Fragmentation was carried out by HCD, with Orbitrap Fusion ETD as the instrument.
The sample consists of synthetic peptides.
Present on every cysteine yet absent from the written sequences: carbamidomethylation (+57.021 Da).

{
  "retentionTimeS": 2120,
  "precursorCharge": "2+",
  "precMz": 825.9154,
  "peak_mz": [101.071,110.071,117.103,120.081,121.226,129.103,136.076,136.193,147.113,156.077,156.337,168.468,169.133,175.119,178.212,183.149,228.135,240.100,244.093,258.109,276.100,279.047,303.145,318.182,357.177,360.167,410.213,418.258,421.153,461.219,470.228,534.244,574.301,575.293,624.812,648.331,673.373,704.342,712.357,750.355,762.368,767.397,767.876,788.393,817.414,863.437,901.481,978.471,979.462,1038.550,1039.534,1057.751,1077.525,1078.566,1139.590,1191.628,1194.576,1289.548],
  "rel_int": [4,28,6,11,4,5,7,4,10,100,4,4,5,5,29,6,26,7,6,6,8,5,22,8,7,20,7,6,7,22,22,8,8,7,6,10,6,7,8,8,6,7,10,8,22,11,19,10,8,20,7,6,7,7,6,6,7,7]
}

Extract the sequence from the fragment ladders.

Precursor neutral mass is 1649.816 Da (m/z 825.9154, charge state 2+).

y series, C-terminal residue first, counted from water plus a proton (19.018):
y1 156.077: +137.059 = H
y2 303.145: +147.068 = F
y3 360.167: +57.022 = G
y4 461.219: +101.052 = T
y5 574.301: +113.082 = L/I
y6 673.373: +99.072 = V
y7 788.393: +115.020 = D
y8 901.481: +113.088 = L/I
y9 1038.550: +137.069 = H
Interval from the last y ion to the full peptide (MH+): 612.27 = a gap, not read here

Starting from a proton (1.007), the b series reads from the N-terminus:
b2 228.135: +227.128 = perhaps A + R, or L/I + N, or Q + V (order unknown)
b3 357.177: +129.042 = E
b? 750.355: +393.178 = a gap, not read here
b? 863.437: +113.082 = L/I
b? 978.471: +115.034 = D
b? 1077.525: +99.054 = V

Joining the ladders at b 357.177 and y 1038.550: 256.10 = a mass that would fit Q + Q

That gives [gap 227.128]E[gap 256.10]HLDVLTGFH; these steps do not settle the rest. Each L may be isoleucine.

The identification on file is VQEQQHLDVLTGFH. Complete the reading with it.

VQ accounts for the 227.128 gap (calc. 227.127).
QQ accounts for the 256.10 gap (calc. 256.117).
Total: 1649.816 Da calculated, 1649.816 Da from the precursor.

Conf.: secure, 99%
Assignments: 101.07 -> Imm-Q | 110.07 -> Imm-H | 120.08 -> Imm-F | 156.08 -> y1 | 228.14 -> b2 | 240.10 -> int(QE-H2O) | 258.11 -> int(QE) | 303.15 -> y2 | 357.18 -> b3 | 360.17 -> y3 | 461.22 -> y4 | 574.30 -> y5 | 575.29 -> y10-NH3^2 | 673.37 -> y6 | 712.36 -> y12^2 | 750.36 -> b6 | 767.88 -> y13-NH3^2 | 788.39 -> y7 | 817.41 -> precursor-NH3^2 | 863.44 -> b7 | 901.48 -> y8 | 978.47 -> b8 | 979.46 -> b8 isotope | 1038.55 -> y9 | 1077.53 -> b9